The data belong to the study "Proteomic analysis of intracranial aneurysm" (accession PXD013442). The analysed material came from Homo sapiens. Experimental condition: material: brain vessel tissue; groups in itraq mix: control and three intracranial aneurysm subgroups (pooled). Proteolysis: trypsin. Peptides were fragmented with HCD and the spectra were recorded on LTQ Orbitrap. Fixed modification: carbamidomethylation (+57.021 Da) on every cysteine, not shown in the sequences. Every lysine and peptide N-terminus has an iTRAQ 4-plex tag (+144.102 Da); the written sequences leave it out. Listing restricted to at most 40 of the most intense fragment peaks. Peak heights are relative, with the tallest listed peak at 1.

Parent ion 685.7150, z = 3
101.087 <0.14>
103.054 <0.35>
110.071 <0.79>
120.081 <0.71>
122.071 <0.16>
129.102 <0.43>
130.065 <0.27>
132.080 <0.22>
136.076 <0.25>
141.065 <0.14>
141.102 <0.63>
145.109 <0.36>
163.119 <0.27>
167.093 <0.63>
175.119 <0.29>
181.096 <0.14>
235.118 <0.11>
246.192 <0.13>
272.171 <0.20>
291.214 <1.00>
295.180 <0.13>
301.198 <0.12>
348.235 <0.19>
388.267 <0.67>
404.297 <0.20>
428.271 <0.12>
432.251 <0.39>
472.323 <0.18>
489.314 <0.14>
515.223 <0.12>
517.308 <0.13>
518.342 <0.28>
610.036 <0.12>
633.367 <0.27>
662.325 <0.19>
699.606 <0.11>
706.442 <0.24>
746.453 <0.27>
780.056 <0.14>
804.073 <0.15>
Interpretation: GSLGPTLTTEAPAAAQPGK
Est. probability: 60%
Precursor neutral mass: 2054.123 Da
Matched peaks:
tag ion: 145.109
y1: 291.214
y2: 348.235
y3-NH3: 428.271